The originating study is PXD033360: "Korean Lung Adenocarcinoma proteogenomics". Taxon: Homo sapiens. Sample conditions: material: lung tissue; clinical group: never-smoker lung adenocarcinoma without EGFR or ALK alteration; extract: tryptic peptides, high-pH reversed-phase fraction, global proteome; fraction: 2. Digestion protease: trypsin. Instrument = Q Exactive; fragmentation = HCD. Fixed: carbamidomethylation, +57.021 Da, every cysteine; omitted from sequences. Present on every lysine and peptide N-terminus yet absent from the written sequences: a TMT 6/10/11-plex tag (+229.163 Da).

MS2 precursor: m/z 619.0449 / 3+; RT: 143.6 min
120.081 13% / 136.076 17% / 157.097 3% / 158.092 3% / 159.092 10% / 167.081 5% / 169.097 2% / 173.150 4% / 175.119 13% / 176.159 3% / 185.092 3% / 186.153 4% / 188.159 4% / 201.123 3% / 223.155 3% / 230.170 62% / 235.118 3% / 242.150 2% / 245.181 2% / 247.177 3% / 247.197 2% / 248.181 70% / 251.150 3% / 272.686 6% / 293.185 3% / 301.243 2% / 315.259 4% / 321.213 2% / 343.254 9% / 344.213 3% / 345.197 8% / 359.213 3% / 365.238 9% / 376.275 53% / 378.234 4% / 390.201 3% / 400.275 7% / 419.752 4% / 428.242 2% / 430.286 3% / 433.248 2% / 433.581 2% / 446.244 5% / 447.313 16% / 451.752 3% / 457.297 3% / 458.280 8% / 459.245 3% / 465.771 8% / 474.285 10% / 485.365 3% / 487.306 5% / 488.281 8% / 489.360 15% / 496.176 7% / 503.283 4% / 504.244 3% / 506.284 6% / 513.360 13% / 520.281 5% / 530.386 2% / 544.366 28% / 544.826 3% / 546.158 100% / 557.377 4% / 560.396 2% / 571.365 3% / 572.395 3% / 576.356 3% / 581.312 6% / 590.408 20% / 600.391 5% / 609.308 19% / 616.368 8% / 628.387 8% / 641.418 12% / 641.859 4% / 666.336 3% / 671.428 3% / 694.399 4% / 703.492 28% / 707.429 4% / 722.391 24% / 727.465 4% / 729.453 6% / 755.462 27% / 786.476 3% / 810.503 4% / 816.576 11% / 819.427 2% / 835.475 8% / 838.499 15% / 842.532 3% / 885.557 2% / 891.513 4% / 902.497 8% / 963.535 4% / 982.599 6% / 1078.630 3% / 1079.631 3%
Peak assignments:
376.275  y1 +K
489.360  y2 +L
245.181  y2++
590.408  y3 +T
703.492  y4 +L
816.576  y5 +L
343.254  b1 +L
400.275  b2 +G
513.360  b3 +L
641.418  b4 +Q
755.462  b5 +N
902.497  b6 +M[Oxidation]
520.281  b7++ +H
572.395  y3-H2O
838.499  b6-CH4SO
315.259  a1
485.365  a3
727.465  a5
230.170  intact tag
Best match: LGLQNM[Oxidation]HLLTLK, almost certain
Mods: oxidation on M6 | Theoretical neutral mass: 1854.1167 Da | Explained intensity: 33% | Backbone bonds with an ion: 11 of 11 | Source protein: Microfibril-associated glycoprotein 4 (MFAP4, P55083) | Taxon: Homo sapiens | Observed mass: 1854.113 Da | Peptide ends: one end was not made by the enzyme | Order not shown by the fragments: none